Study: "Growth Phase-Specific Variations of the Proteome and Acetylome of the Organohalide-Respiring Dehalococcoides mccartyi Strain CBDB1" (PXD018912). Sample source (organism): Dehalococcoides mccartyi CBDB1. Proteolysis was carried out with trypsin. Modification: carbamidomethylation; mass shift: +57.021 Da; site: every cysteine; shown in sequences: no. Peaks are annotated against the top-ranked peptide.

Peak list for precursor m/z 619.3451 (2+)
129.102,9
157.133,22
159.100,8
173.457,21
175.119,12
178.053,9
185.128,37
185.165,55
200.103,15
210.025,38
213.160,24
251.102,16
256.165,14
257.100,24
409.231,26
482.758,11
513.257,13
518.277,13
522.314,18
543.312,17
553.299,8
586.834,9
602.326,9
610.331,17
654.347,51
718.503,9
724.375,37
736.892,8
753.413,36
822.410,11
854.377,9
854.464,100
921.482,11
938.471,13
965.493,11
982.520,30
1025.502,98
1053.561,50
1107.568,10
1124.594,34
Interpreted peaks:
- y_5, 553.299
- y_6, 654.347
- y_7, 753.413
- y_8, 854.464
- y_9, 982.520
- y_10, 1053.561
- y_11, 1124.594
- b_2, 185.128
- b_3, 256.165
- y_1-H2O, 129.102
- y_9-NH3, 965.493
- y_9-H2O++, 482.758
- y_10-H2O++, 518.277
- y_11-NH3, 1107.568
- a_2, 157.133
- AQ internal, 200.103
- SY internal, 251.102
Peptide: IAAQTVTSYGVK
Confidence: high
Elemental formula: C55H92N14O18 | Backbone bonds with an ion: 7 of 11 | Organism: Dehalococcoides mccartyi